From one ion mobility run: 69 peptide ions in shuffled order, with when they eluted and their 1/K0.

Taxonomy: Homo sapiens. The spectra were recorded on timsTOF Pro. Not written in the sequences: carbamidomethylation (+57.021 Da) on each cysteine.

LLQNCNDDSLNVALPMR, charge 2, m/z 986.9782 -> 1/K0 1.162, RT 68.4 min
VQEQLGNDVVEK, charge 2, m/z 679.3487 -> 1/K0 0.962, RT 33.9 min
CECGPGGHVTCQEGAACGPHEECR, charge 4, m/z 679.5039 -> 1/K0 0.928, RT 23.3 min
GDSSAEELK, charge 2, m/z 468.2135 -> 1/K0 0.800, RT 13.2 min
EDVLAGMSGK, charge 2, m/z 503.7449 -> 1/K0 0.837, RT 39.4 min
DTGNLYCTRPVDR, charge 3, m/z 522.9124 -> 1/K0 0.795, RT 32.4 min
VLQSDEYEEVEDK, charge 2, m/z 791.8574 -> 1/K0 1.032, RT 39.0 min
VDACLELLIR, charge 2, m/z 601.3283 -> 1/K0 0.895, RT 72.5 min
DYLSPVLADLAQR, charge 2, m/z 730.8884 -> 1/K0 1.008, RT 84.7 min
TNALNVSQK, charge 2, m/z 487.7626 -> 1/K0 0.820, RT 19.6 min
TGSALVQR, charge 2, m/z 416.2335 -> 1/K0 0.777, RT 16.5 min
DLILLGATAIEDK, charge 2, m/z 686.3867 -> 1/K0 1.006, RT 80.9 min
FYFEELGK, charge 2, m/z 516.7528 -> 1/K0 0.883, RT 59.3 min
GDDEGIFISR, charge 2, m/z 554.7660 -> 1/K0 0.883, RT 45.9 min
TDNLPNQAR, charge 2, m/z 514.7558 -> 1/K0 0.837, RT 18.7 min
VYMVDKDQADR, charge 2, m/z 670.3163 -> 1/K0 0.960, RT 24.7 min
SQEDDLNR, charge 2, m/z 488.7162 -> 1/K0 0.809, RT 12.9 min
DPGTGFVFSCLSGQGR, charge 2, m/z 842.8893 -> 1/K0 1.079, RT 71.5 min
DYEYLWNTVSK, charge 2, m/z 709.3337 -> 1/K0 0.985, RT 69.4 min
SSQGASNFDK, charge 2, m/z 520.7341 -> 1/K0 0.819, RT 9.9 min
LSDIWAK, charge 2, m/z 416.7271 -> 1/K0 0.779, RT 40.8 min
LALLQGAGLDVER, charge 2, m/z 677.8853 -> 1/K0 0.969, RT 68.0 min
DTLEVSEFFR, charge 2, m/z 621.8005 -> 1/K0 0.915, RT 77.2 min
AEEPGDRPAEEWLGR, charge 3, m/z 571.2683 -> 1/K0 0.786, RT 44.2 min
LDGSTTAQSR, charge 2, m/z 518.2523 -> 1/K0 0.848, RT 10.7 min
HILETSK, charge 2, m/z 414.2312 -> 1/K0 0.817, RT 4.7 min
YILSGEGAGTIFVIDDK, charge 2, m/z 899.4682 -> 1/K0 1.107, RT 80.0 min
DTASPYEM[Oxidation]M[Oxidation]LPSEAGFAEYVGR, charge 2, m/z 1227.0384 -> 1/K0 1.263, RT 75.5 min
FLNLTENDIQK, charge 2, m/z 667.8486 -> 1/K0 0.977, RT 54.4 min
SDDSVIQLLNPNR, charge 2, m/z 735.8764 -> 1/K0 0.987, RT 70.2 min
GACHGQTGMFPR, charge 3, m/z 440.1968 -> 1/K0 0.781, RT 23.5 min
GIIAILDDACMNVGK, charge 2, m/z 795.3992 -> 1/K0 1.036, RT 81.8 min
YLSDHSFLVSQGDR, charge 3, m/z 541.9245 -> 1/K0 0.818, RT 45.5 min
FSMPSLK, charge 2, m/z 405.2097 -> 1/K0 0.757, RT 51.4 min
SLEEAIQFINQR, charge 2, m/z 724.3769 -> 1/K0 0.995, RT 71.2 min
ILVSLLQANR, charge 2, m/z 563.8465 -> 1/K0 0.895, RT 60.9 min
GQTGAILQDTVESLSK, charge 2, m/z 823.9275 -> 1/K0 1.051, RT 53.2 min
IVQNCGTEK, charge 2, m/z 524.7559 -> 1/K0 0.856, RT 4.6 min
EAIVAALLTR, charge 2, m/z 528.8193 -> 1/K0 0.855, RT 68.8 min
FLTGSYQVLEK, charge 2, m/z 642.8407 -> 1/K0 0.938, RT 55.4 min
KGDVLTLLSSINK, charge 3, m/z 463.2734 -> 1/K0 0.788, RT 68.9 min
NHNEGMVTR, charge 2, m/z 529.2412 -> 1/K0 0.842, RT 2.3 min
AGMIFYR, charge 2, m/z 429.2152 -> 1/K0 0.763, RT 44.9 min
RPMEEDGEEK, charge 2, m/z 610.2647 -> 1/K0 0.875, RT 4.2 min
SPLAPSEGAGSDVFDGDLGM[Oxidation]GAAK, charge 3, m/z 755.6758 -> 1/K0 0.967, RT 63.6 min
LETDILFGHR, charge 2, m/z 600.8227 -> 1/K0 0.934, RT 54.2 min
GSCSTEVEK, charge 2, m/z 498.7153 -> 1/K0 0.811, RT 0.4 min
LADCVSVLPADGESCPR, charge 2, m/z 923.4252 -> 1/K0 1.112, RT 52.7 min
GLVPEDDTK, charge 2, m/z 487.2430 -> 1/K0 0.812, RT 30.0 min
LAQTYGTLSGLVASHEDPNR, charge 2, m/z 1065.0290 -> 1/K0 1.314, RT 55.9 min
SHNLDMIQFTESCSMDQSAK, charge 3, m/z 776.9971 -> 1/K0 0.951, RT 57.5 min
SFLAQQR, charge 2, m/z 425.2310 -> 1/K0 0.783, RT 25.0 min
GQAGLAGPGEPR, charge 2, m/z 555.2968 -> 1/K0 0.882, RT 29.3 min
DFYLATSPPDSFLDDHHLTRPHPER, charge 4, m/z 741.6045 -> 1/K0 0.926, RT 61.8 min
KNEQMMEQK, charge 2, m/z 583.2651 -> 1/K0 0.880, RT 0.9 min
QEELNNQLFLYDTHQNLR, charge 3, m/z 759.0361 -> 1/K0 0.956, RT 60.5 min
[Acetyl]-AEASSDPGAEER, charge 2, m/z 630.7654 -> 1/K0 0.931, RT 26.0 min
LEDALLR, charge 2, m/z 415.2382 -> 1/K0 0.787, RT 41.1 min
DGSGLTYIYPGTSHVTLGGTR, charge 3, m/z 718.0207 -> 1/K0 0.875, RT 62.9 min
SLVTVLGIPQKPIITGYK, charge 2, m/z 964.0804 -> 1/K0 1.213, RT 76.0 min
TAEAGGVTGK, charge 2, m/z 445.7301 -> 1/K0 0.777, RT 3.3 min
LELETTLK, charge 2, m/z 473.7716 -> 1/K0 0.835, RT 45.7 min
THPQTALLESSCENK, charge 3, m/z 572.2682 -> 1/K0 0.860, RT 28.2 min
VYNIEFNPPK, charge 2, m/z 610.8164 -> 1/K0 0.921, RT 53.4 min
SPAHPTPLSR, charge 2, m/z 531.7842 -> 1/K0 0.857, RT 17.7 min
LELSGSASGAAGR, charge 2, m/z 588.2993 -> 1/K0 0.890, RT 29.8 min
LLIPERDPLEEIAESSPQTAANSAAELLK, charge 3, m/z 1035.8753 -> 1/K0 1.047, RT 95.8 min
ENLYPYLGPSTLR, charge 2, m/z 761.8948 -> 1/K0 1.028, RT 66.2 min
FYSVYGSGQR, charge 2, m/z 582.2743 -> 1/K0 0.875, RT 36.6 min